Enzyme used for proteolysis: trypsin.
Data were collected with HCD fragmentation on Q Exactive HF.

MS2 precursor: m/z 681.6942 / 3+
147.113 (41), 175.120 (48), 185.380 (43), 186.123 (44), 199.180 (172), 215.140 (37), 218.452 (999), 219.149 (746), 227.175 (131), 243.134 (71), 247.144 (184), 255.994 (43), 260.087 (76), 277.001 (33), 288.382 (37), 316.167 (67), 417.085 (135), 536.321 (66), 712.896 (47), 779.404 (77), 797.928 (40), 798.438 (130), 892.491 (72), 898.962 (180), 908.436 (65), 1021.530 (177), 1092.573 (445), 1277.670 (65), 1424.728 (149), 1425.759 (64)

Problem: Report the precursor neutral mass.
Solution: 2042.061 Da, calculated as (m/z − 1.00728) × 3.

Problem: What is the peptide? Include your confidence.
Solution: FVSDGIFK[+57.0215]AELNEFLTR
Confidence in the match: 0.85
Next best: none of these [0.15]

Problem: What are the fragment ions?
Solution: 175.120 -> y1, 186.123 -> y3-H2O++, 215.140 -> internal LT, 219.149 -> a2, 243.134 -> internal EL, 247.144 -> b2, 260.087 -> internal SDG, 316.167 -> b3-H2O, 536.321 -> y4, 779.404 -> y6, 797.928 -> y13++, 892.491 -> y7, 898.962 -> y15++, 1021.530 -> y8, 1092.573 -> y9, 1277.670 -> y10, 1424.728 -> y11